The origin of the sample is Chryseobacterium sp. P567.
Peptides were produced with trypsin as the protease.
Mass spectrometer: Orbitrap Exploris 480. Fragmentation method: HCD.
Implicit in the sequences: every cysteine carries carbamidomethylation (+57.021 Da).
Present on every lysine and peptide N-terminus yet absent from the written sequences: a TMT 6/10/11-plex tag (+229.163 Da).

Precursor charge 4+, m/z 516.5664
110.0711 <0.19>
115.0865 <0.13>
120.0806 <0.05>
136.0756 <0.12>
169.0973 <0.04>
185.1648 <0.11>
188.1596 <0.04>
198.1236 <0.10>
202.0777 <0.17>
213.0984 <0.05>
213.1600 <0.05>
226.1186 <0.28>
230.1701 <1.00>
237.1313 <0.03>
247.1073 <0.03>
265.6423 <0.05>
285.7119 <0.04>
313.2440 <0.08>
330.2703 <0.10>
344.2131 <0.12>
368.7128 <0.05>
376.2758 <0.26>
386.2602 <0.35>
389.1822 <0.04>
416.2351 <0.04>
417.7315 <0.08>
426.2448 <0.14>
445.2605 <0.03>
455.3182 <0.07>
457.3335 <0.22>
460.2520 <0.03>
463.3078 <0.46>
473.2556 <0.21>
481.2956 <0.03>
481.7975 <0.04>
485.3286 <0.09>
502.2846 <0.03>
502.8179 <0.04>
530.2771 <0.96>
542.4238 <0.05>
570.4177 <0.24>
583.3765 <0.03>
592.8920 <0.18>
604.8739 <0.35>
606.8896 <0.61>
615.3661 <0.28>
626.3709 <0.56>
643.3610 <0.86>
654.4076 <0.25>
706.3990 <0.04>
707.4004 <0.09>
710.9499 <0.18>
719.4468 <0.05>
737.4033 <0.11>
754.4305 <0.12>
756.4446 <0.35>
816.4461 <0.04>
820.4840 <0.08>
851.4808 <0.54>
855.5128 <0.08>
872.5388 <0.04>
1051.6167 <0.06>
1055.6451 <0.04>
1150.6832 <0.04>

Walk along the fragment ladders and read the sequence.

Precursor: m/z 516.5664; charge: 4+; neutral mass: 2062.236 Da.

Beginning at water plus a proton (19.018), read the y ions from the C-terminus:
y1 376.2758: +357.2580 = K(+229.16)
y2 463.3078: +87.0320 = S
y3 626.3709: +163.0631 = Y
y4 754.4305: +128.0596 = Q
y5 851.4808: +97.0503 = P
The last y ion falls 1211.76 short of MH+, which corresponds to a gap, not read here

b ions in order from the N-terminus, measured from a proton (1.007):
b1 344.2131: +343.2058 = N with the terminal +229.16
b2 473.2556: +129.0425 = E
b3 530.2771: +57.0215 = G
b4 643.3610: +113.0839 = L/I
b5 756.4446: +113.0836 = L/I
b6 855.5128: +99.0682 = V

From b 855.5128, y 851.4808 and the neutral mass: 357.26 = K(+229.16)

The peptide that matches is NEGILVKPQYSK, with a calculated mass of 2062.240 Da. The steps do not tell L from I, so the letters chosen there are not shown by the ladders.

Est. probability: 0.99
Ion assignments: 136.0756 (immonium Y), 185.1648 (int(LV-CO)), 198.1236 (int(PQ-CO)), 213.1600 (int(LV)), 226.1186 (int(PQ)), 230.1701 (cleaved tag), 344.2131 (b1), 368.7128 (y4-H2O^2+), 376.2758 (y1), 389.1822 (int(PQY)), 417.7315 (y5-NH3^2+), 426.2448 (y5^2+), 445.2605 (a2), 455.3182 (int(KP)), 457.3335 (int(VK)), 463.3078 (y2), 473.2556 (b2), 502.2846 (a3), 530.2771 (b3), 570.4177 (int(LVK)), 583.3765 (int(KPQ)), 604.8739 (y6^2+), 606.8896 (b7^2+), 615.3661 (a4), 626.3709 (y3), 643.3610 (b4), 654.4076 (y7^2+), 710.9499 (y8^2+), 719.4468 (b9^2+), 737.4033 (y4-NH3), 754.4305 (y4), 756.4446 (b5), 851.4808 (y5), 855.5128 (b6)